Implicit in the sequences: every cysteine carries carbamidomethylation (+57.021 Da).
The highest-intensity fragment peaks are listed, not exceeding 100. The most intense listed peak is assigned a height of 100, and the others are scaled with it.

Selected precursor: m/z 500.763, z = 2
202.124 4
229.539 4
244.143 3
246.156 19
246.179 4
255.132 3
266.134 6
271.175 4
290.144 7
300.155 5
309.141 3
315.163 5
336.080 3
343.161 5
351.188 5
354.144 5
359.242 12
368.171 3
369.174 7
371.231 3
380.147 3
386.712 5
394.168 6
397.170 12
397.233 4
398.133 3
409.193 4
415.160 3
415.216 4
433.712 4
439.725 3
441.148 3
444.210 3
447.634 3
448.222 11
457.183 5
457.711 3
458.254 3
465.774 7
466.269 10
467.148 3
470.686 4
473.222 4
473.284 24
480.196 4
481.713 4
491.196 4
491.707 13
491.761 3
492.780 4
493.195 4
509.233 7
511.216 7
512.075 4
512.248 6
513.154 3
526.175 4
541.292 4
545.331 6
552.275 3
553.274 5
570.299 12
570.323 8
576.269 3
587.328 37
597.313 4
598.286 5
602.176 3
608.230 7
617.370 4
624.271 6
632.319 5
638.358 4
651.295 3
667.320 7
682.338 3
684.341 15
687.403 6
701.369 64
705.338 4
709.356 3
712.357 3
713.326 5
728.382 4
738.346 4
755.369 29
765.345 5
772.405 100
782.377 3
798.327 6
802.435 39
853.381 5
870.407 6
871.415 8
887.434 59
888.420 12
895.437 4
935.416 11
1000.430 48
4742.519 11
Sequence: LDANNNIAR (confidence 0.99)
Formula: C40H69N15O15
Calculated monoisotopic mass: 999.5098 Da
Matched intensity: 47%
Bonds covered: 7 of 8
Precursor neutral mass: 999.511 Da
Cleavage: one end was not made by the enzyme
Order not fixed by the main ion series: A8-R9
Fragment ions: 246.156 [y2] | 359.242 [y3] | 473.284 [y4] | 587.328 [y5] | 701.369 [y6] | 351.188 [y6^2+] | 772.405 [y7] | 887.434 [y8] | 300.155 [b3] | 755.369 [b7] | 570.299 [y5-NH3] | 684.341 [y6-NH3] | 870.407 [y8-NH3] | 397.170 [b4-NH3] | 511.216 [b5-NH3] | 624.271 [b6-H2O] | 738.346 [b7-NH3] | 491.761 [precursor-H2O^2+] | 415.160 [DANN internal]

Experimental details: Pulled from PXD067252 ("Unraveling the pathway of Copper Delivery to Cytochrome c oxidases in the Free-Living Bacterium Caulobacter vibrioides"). The sample was obtained from Caulobacter vibrioides NA1000. Sample details: strain: NA1000; material: whole cells. For digestion, trypsin was used. Instrument: timsTOF Pro.